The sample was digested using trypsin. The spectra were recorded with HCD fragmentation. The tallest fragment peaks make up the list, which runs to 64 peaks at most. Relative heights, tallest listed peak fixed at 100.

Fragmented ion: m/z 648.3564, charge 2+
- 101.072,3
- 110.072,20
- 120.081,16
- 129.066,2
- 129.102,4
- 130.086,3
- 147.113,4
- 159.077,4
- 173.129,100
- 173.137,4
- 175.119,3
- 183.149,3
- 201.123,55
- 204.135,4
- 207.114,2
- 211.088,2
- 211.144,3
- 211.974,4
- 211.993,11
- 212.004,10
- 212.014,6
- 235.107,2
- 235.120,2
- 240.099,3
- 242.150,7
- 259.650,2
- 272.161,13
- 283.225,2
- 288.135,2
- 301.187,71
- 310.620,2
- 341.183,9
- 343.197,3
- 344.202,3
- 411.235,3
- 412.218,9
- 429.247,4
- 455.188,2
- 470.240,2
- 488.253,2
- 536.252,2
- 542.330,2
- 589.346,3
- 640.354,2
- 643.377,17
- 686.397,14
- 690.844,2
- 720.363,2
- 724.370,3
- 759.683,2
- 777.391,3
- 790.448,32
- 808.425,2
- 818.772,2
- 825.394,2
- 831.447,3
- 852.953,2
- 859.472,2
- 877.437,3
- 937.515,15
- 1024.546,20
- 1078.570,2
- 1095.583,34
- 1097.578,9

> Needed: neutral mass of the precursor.
The m/z less the proton mass (1.00728), all multiplied by 2, is 1294.698 Da.

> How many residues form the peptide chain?
It contains 12 residues.

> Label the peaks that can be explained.
101.072 immonium Q; 120.081 immonium F; 129.102 y1-H2O; 130.086 y1-NH3; 147.113 y1; 159.077 int AS; 173.129 a2; 201.123 b2; 204.135 y2; 207.114 int SF-CO; 235.107 int SF; 242.150 int LQ; 272.161 b3; 301.187 y3; 341.183 b4-H2O; 343.197 int TLQ; 411.235 y4-H2O; 412.218 y4-NH3; 429.247 y4; 488.253 b5-H2O; 542.330 y5; 643.377 y6; 790.448 y7; 937.515 y8; 1024.546 y9; 1095.583 y10

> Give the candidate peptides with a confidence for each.
1. SIASFFTLQPGK (99%)

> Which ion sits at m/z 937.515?
m/z: 937.515 | Ion: y8 | Description: the last 8 residues (FFTLQPGK), charge 1+

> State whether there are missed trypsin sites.
Missed sites: 0.

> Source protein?
Aurora kinase A- and ninein-interacting protein (AUNIP, Q9H7T9), residues 64 to 75.